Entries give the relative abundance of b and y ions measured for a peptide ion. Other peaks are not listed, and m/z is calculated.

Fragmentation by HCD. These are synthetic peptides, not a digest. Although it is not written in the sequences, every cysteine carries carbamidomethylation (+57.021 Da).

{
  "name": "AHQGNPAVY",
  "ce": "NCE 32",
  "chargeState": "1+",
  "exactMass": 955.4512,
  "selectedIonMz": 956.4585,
  "masses": [508.2263,209.1033,337.1619,775.3846,676.3162,449.2395,394.1833,605.2791,281.1496,885.4213,748.3624],
  "heights": [100,88,54,52,41,23,18,11,7,7,5],
  "ann": ["b5","b2","b3","b8","b7","y4","b4","b6","y2","y8","y7"]
}

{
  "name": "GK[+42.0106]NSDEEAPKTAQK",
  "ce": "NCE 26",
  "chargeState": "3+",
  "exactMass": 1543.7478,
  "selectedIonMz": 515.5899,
  "masses": [659.3177,228.1343,602.2962,672.4039,558.7802,501.2667,336.7056,342.1772,372.2242,743.4410,147.1128,872.4836,436.7455,447.2562,1001.5262,1116.5531],
  "heights": [100,27,23,8,7,4,3,3,3,3,2,2,1,1,1,1],
  "ann": ["y12 2+","b2","y11 2+","y6","y10 2+","y9 2+","y6 2+","b3","y7 2+","y7","y1","y8","y8 2+","y4","y9","y10"]
}

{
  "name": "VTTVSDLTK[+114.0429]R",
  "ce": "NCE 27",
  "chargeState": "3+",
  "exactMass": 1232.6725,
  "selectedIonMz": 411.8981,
  "masses": [833.4476,518.3045,201.1234,417.2568,631.3886,746.4155,175.1190,932.5160,466.7616,316.1979,517.2855,603.2985,567.8093,259.6559,401.2395,302.1711],
  "heights": [100,85,49,33,26,23,17,17,8,7,6,6,5,4,4,2],
  "ann": ["y6","y3","b2","y2","y4","y5","y1","y7","y7 2+","y4 2+","y8 2+","b6","y9 2+","y3 2+","b4","b3"]
}

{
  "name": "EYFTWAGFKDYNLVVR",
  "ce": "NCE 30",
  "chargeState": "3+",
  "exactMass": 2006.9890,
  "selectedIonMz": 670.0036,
  "masses": [641.3511,734.3908,858.4489,784.9146,878.4730,605.8326,763.4461,1006.5680,175.1190,503.7876,293.1132,1210.6578,600.3828,373.2558,486.3398,1281.6949,577.3218,274.1874,440.1816,939.9805,1153.6365],
  "heights": [100,79,69,59,54,43,25,22,19,19,18,18,16,15,12,12,10,8,3,3,2],
  "ann": ["y11 2+","y12 2+","y14 2+","y13 2+","y7","y10 2+","y6","y8","y1","y8 2+","b2","y10","y5","y3","y4","y11","y9 2+","y2","b3","y15 2+","y9"]
}

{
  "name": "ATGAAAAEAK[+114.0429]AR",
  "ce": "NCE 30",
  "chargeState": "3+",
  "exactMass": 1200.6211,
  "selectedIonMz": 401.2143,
  "masses": [559.3311,759.4108,688.3737,488.2939,830.4479,173.0921,246.1561,175.1190,230.1135,901.4850,301.1506,380.2090,443.2249,372.1878,280.1692,415.7276,514.2620,451.2462],
  "heights": [100,88,81,43,43,37,27,16,16,14,11,11,11,8,7,7,5,3],
  "ann": ["y4","y6","y5","y3","y7","b2","y2","y1","b3","y8","b4","y6 2+","b6","b5","y4 2+","y7 2+","b7","y8 2+"]
}

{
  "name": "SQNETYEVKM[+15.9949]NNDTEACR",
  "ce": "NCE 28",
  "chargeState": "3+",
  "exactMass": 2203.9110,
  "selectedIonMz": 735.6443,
  "masses": [995.4175,873.8747,216.0979,823.3509,636.2770,627.7637,938.3960,677.2979,741.8192,1126.4252,406.1867,865.3469,979.3898,751.3040,1254.5201,330.1408,459.1834,175.1190],
  "heights": [100,58,49,30,23,22,19,18,16,12,11,11,11,10,9,7,6,5],
  "ann": ["y16 2+","y14 2+","b2","y13 2+","y5","y10 2+","y15 2+","y11 2+","y12 2+","y9","y3","y7","y8","y6","y10","b3","b4","y1"]
}

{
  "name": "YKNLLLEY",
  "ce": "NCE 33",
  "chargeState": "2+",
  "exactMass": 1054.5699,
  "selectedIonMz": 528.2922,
  "masses": [182.0812,632.3766,745.4607,519.2925,874.5033,292.1656,406.2085,311.1237,892.5139,424.2078,316.6920],
  "heights": [100,40,24,21,13,12,11,9,5,4,1],
  "ann": ["y1","b5","b6","b4","b7","b2","b3","y2","y7","y3","b5 2+"]
}

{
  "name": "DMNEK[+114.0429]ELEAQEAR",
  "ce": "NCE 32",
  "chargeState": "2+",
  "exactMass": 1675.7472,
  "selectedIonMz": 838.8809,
  "masses": [945.4636,816.4210,703.3369,574.2944,1187.6014,246.1561,503.2572,1316.6440,247.0747,361.1176,375.1987,175.1190,490.1602,594.3044,658.8257,1430.6870,715.8472,732.2981,861.3407,781.3674,974.4247,1103.4674],
  "heights": [100,71,56,51,39,21,18,15,14,14,13,9,9,8,6,6,4,4,3,2,2,1],
  "ann": ["y8","y7","y6","y5","y9","y2","y4","y10","b2","b3","y3","y1","b4","y9 2+","y10 2+","y11","y11 2+","b5","b6","y12 2+","b7","b8"]
}

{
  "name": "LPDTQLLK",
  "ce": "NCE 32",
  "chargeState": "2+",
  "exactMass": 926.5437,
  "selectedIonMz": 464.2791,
  "masses": [407.7371,814.4669,717.4141,602.3872,147.1128,555.2773,260.1969,668.3614,373.2809,211.1441,501.3395,326.1711],
  "heights": [100,35,33,17,15,15,6,6,4,3,2,1],
  "ann": ["y7 2+","y7","y6","y5","y1","b5","y2","b6","y3","b2","y4","b3"]
}

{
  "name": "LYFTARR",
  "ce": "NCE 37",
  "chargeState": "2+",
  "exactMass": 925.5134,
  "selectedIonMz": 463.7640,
  "masses": [175.1190,407.2219,650.3733,277.1547,325.6903,503.3049,813.4366,252.1561,402.2572,752.4090,331.2201,424.2231,525.2708,596.3079],
  "heights": [100,43,33,26,23,18,10,5,5,5,2,2,1,1],
  "ann": ["y1","y6 2+","y5","b2","y5 2+","y4","y6","y4 2+","y3","b6","y2","b3","b4","b5"]
}

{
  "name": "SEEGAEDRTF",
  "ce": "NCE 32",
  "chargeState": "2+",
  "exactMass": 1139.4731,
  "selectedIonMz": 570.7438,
  "masses": [795.3632,924.4058,217.0819,667.3046,538.2620,738.3417,423.2350,166.0863,346.1245,267.1339,874.3537,369.6745,403.1460,462.7065,474.1831,975.4014,1053.4484],
  "heights": [100,85,72,39,31,22,17,7,7,5,3,2,2,1,1,1,1],
  "ann": ["y7","y8","b2","y5","y4","y6","y3","y1","b3","y2","b8","y6 2+","b4","y8 2+","b5","b9","y9"]
}

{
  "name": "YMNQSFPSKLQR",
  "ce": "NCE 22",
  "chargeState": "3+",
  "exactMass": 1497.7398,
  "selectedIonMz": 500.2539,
  "masses": [602.8253,668.3455,295.1111,481.7745,545.8038,364.7243,728.4413,438.2585],
  "heights": [100,26,12,8,8,6,5,3],
  "ann": ["y10 2+","y11 2+","b2","y8 2+","y9 2+","y6 2+","y6","y7 2+"]
}